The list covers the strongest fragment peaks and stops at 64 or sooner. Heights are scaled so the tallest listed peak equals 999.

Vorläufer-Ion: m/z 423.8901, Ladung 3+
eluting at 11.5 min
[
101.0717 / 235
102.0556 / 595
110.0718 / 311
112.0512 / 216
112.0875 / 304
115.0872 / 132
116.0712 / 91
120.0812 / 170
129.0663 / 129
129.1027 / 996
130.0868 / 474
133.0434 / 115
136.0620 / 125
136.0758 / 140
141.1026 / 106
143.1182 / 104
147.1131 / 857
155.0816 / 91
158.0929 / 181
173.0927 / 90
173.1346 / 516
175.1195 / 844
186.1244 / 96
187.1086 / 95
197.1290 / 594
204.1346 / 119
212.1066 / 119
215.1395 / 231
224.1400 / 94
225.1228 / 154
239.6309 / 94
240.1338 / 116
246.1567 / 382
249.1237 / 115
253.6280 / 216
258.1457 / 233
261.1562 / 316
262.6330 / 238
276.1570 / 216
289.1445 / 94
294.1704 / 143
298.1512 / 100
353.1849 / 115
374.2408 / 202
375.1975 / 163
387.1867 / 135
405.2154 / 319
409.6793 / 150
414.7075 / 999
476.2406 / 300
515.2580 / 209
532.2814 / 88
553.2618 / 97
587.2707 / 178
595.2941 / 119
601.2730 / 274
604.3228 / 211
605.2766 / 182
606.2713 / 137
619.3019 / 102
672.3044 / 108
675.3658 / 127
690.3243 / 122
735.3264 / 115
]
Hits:
- RHETAATEIGGK: 0.99
Monoisotopic mass: 1268.6473 Da | Intensity explained: 38% | Backbone bonds with an ion: 8 of 11 | Stretches of unproven order: R1-H2, A6-E8
Annotated peaks: [(102.0556, "imm(E)"), (110.0718, "imm(H)"), (112.0875, "imm(R-NH3)"), (129.1027, "y1-H2O"), (130.0868, "y1-NH3"), (147.1131, "y1"), (186.1244, "y2-H2O"), (187.1086, "y2-NH3"), (204.1346, "y2"), (212.1066, "b3(2+)"), (253.6280, "b4-H2O(2+)"), (261.1562, "y3"), (262.6330, "b4(2+)"), (276.1570, "b2-H2O"), (289.1445, "b5-H2O(2+)"), (294.1704, "b2"), (298.1512, "b5(2+)"), (374.2408, "y4"), (595.2941, "b5"), (675.3658, "y7")]

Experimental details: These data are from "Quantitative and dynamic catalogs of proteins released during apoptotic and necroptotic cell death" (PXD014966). The sample was taken from Homo sapiens. Sample conditions: treatment: vehicle (DMSO); time: 7 h; method: label-free. Digest: trypsin. Fragmented using HCD.